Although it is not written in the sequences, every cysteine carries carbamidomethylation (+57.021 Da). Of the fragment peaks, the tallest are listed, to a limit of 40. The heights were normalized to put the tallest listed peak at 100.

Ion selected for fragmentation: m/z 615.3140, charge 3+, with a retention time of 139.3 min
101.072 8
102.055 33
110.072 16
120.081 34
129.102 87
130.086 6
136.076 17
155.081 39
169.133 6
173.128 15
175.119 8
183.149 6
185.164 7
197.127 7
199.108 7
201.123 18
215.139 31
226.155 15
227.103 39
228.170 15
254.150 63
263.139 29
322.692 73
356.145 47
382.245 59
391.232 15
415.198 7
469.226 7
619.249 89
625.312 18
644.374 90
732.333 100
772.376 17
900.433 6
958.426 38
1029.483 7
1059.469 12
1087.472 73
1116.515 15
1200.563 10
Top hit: RDTMDLPEELPGVKPF [99%]
Matched intensity: 74% | Bond coverage: 8 of 15 | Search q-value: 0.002 | Protein match: Methylmalonyl-CoA mutase, mitochondrial (MMUT, P22033) | Residues: 76-91 | Protein's organism: Homo sapiens | Order not shown by the fragments: R1-D5, P11-V13, P15-F16
Peak labels:
101.072 8 unknown
102.055 33 E immonium
110.072 16 unknown
120.081 34 F immonium
129.102 87 unknown
130.086 6 unknown
136.076 17 unknown
155.081 39 int(PG)
169.133 6 unknown
173.128 15 unknown
175.119 8 unknown
183.149 6 unknown
185.164 7 unknown
197.127 7 unknown
199.108 7 int(PE-CO)
201.123 18 unknown
215.139 31 unknown
226.155 15 int(KP)
227.103 39 int(PE)
228.170 15 int(VK)
254.150 63 int(PGV)
263.139 29 y2
322.692 73 y6++
356.145 47 int(PEE)
382.245 59 int(PGVK)
391.232 15 y3
415.198 7 b7++
469.226 7 int(LPEE)
619.249 89 b5
625.312 18 unknown
644.374 90 y6
732.333 100 b6
772.376 17 unknown
900.433 6 unknown
958.426 38 b8
1029.483 7 unknown
1059.469 12 unknown
1087.472 73 b9
1116.515 15 unknown
1200.563 10 b10

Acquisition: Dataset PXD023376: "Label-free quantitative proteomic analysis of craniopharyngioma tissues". The analysed material came from Homo sapiens. Enzyme used for proteolysis: trypsin. The instrument in this experiment was Q Exactive Plus; ions were fragmented by HCD.